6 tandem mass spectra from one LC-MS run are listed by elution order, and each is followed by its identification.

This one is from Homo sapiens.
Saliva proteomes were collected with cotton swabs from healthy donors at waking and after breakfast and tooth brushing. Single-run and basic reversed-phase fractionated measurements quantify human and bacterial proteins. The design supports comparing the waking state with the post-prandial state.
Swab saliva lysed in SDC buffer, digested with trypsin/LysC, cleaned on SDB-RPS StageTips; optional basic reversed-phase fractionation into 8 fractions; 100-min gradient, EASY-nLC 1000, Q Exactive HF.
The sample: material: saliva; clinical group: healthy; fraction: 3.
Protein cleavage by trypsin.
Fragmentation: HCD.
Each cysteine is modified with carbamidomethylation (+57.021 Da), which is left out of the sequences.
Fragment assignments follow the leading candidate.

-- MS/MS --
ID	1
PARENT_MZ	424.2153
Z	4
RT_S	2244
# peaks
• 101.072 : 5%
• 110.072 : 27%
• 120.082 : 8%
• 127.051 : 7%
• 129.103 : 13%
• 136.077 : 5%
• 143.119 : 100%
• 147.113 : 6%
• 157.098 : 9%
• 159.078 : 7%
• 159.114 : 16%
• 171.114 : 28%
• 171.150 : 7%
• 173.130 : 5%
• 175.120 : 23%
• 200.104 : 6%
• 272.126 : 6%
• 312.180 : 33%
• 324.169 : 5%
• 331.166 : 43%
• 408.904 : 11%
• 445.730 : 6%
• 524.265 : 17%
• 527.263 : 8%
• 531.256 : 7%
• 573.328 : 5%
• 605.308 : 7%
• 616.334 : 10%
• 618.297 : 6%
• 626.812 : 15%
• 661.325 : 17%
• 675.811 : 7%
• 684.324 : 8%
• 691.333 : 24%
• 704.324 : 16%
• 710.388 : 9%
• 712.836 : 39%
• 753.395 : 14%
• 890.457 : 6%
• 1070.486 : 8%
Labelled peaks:
| m/z | ion |
|---|---|
| 143.119 | a2 |
| 712.836 | y11(2+) |
| 312.180 | y2 |
| 171.114 | b2 |
| 110.072 | immonium H |
| 175.120 | y1 |
| 704.324 | y11-NH3(2+) |
| 626.812 | y9(2+) |
| 753.395 | y5 |
| 129.103 | internal-VG-CO |
| 616.334 | y4 |
| 157.098 | internal-VG |
| 684.324 | y10(2+) |
| 527.263 | y7(2+) |
| 120.082 | immonium F |
| 675.811 | y10-NH3(2+) |
| 445.730 | y6(2+) |
| 618.297 | y9-NH3(2+) |
| 272.126 | internal-VGD |
| 890.457 | y6 |
| 200.104 | internal-AQ |
| 101.072 | immonium Q |
| 136.077 | immonium Y |
Suggested sequence: AVVGDAQYHHFR(+0.98)HR (confidence 98%)
PTMs: citrullination on R12; From protein: Galectin-7 (LGALS7, P47929); Protein positions: 100-113; Measured neutral mass: 1692.832 Da

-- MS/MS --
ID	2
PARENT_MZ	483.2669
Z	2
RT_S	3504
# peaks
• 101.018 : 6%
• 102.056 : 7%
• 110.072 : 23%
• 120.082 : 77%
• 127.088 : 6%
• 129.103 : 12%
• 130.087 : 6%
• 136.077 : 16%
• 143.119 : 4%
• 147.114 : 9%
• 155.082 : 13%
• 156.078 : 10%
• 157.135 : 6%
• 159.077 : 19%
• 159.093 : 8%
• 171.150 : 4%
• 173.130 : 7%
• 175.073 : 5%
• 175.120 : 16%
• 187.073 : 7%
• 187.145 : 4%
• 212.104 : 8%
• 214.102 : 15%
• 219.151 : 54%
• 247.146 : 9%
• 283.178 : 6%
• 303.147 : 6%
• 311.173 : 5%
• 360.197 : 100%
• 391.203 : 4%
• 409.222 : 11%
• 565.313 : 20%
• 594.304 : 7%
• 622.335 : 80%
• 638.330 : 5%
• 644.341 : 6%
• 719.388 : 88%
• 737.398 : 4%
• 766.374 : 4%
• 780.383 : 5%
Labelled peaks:
| m/z | ion |
|---|---|
| 360.197 | y7(2+) |
| 719.388 | y7 |
| 622.335 | y6 |
| 120.082 | immonium F |
| 219.151 | a2 |
| 565.313 | y5 |
| 175.120 | y1 |
| 136.077 | immonium Y |
| 155.082 | internal-PG |
| 409.222 | y3 |
| 247.146 | b2 |
| 212.104 | internal-PGG |
| 127.088 | internal-PG-CO |
| 311.173 | internal-VPGG |
| 391.203 | internal-GVYA |
Suggested sequence: FVPGGVYAR (confidence 99%)
PTMs: none; From protein: PGAP2-interacting protein (CWH43, Q9H720); Protein positions: 338-346; Measured neutral mass: 964.519 Da

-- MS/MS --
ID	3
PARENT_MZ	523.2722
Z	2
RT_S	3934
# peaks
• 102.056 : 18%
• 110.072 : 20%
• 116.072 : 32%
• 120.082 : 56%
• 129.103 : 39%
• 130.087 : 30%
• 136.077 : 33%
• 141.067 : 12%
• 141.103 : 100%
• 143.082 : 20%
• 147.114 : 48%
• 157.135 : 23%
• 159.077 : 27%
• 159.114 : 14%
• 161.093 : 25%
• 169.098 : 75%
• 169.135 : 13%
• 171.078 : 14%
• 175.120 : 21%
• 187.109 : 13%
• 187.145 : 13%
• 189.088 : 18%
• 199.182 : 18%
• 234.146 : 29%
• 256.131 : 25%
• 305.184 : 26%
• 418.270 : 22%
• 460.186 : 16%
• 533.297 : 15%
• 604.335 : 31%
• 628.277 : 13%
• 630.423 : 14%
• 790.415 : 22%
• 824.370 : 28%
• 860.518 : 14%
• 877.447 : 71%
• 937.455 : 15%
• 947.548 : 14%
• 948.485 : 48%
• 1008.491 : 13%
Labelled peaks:
| m/z | ion |
|---|---|
| 141.103 | a2 |
| 169.098 | b2 |
| 877.447 | y8 |
| 147.114 | y1 |
| 948.485 | y9 |
| 129.103 | y1-H2O |
| 604.335 | y6 |
| 130.087 | y1-NH3 |
| 234.146 | y2 |
| 159.077 | internal-AS |
| 305.184 | y3 |
| 256.131 | b3 |
| 418.270 | y4 |
| 790.415 | y7 |
| 460.186 | internal-SWAD |
| 533.297 | y5 |
| 628.277 | b6 |
| 141.067 | internal-AS-H2O |
Suggested sequence: PASWADIASK (confidence 99%)
PTMs: none; From protein: YTH domain-containing family protein 2 (YTHDF2, Q9Y5A9); Protein positions: 236-245; Measured neutral mass: 1044.530 Da

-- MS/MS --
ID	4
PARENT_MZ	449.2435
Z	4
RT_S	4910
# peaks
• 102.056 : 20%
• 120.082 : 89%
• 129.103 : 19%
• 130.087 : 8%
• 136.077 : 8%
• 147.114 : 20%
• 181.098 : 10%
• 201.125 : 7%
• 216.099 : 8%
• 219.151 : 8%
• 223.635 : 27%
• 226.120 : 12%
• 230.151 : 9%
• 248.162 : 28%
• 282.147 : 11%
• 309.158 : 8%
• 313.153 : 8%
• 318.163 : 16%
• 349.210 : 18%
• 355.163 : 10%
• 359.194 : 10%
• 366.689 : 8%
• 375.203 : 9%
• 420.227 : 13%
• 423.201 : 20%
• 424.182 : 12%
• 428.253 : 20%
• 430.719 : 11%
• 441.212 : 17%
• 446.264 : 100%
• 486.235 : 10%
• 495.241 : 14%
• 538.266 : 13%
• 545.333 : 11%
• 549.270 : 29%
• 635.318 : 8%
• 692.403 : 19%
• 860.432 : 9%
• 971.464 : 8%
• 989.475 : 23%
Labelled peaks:
| m/z | ion |
|---|---|
| 446.264 | y4 |
| 120.082 | immonium F |
| 549.270 | internal-PPPQE |
| 248.162 | y2 |
| 223.635 | y4(2+) |
| 989.475 | b9 |
| 147.114 | y1 |
| 102.056 | immonium E |
| 428.253 | y4-H2O |
| 423.201 | b4-H2O |
| 692.403 | y6 |
| 129.103 | y1-H2O |
| 349.210 | y3 |
| 441.212 | b4 |
| 538.266 | b5 |
| 420.227 | internal-QPPP |
| 226.120 | b2 |
| 424.182 | b4-NH3 |
| 545.333 | y5 |
| 355.163 | internal-PQE |
| 860.432 | b8 |
| 230.151 | y2-H2O |
| 130.087 | y1-NH3 |
| 313.153 | b3 |
| 971.464 | b9-H2O |
| 216.099 | internal-SQ |
| 635.318 | b6 |
Suggested sequence: QPSQPPPQEIFVPTTK (confidence 90%); or PQSQPPPQEIFVPTTK (confidence 5%)
Two adjacent residues could be the other way round.
PTMs: none; From protein: Small proline-rich protein 3 (SPRR3, Q9UBC9); Protein positions: 23-38; Measured neutral mass: 1792.945 Da

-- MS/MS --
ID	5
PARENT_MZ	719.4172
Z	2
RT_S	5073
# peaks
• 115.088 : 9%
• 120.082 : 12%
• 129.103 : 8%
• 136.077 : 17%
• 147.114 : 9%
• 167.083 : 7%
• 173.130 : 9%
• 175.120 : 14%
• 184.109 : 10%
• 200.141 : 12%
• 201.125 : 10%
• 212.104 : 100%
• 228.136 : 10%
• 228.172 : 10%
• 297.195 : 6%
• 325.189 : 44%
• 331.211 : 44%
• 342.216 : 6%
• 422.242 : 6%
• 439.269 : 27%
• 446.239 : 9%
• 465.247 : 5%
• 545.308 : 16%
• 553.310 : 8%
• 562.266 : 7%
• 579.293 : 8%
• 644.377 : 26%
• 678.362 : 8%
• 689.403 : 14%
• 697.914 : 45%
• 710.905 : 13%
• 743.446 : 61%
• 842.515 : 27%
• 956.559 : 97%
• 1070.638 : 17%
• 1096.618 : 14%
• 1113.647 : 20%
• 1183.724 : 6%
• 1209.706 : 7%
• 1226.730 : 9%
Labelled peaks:
| m/z | ion |
|---|---|
| 212.104 | b2 |
| 956.559 | y9 |
| 743.446 | y7 |
| 331.211 | y3 |
| 325.189 | b3 |
| 842.515 | y8 |
| 644.377 | y6 |
| 1113.647 | y10 |
| 545.308 | y5 |
| 1096.618 | y10-NH3 |
| 175.120 | y1 |
| 710.905 | precursor-NH3(2+) |
| 200.141 | internal-NI-CO |
| 228.136 | internal-NI |
| 184.109 | a2 |
| 1226.730 | y11 |
| 446.239 | y4 |
| 579.293 | b5-NH3 |
| 678.362 | b6-NH3 |
| 1209.706 | y11-NH3 |
| 297.195 | a3 |
| 465.247 | b4-NH3 |
Suggested sequence: PNIR(+0.98)NVVVVDGVR (confidence 99%)
PTMs: citrullination on R4; From protein: Trifunctional enzyme subunit beta, mitochondrial (HADHB, P55084); Protein positions: 49-61; Measured neutral mass: 1436.820 Da

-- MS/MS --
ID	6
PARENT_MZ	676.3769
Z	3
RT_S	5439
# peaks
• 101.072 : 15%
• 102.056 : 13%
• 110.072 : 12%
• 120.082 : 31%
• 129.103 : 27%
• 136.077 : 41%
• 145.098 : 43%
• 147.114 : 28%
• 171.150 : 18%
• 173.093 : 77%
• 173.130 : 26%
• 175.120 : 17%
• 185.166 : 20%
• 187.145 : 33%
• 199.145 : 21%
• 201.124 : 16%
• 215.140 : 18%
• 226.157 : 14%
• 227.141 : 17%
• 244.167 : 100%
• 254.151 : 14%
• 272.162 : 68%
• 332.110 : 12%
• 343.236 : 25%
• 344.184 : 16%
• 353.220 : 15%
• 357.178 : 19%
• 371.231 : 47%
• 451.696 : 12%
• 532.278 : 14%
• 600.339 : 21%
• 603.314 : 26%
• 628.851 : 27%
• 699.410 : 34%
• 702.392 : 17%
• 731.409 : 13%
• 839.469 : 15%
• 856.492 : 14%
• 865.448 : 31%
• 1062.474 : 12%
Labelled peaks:
| m/z | ion |
|---|---|
| 244.167 | y2 |
| 173.093 | b2 |
| 272.162 | b3 |
| 371.231 | b4 |
| 145.098 | a2 |
| 699.410 | y6 |
| 187.145 | internal-TI-CO |
| 147.114 | y1 |
| 129.103 | y1-H2O |
| 343.236 | y3 |
| 199.145 | internal-VV |
| 600.339 | y5 |
| 357.178 | internal-VQE |
| 171.150 | internal-VV-CO |
| 215.140 | internal-TI |
| 227.141 | y2-NH3 |
| 101.072 | immonium Q |
| 839.469 | y7-NH3 |
| 353.220 | b4-H2O |
| 226.157 | y2-H2O |
| 254.151 | b3-H2O |
| 856.492 | y7 |
| 102.056 | immonium E |
| 332.110 | internal-TDD |
Suggested sequence: TAVVVGTITDDVR(+0.98)VQEVPK (confidence 98%)
PTMs: citrullination on R13; From protein: Large ribosomal subunit protein eL18 (RPL18, Q07020); Protein positions: 79-97; Measured neutral mass: 2026.109 Da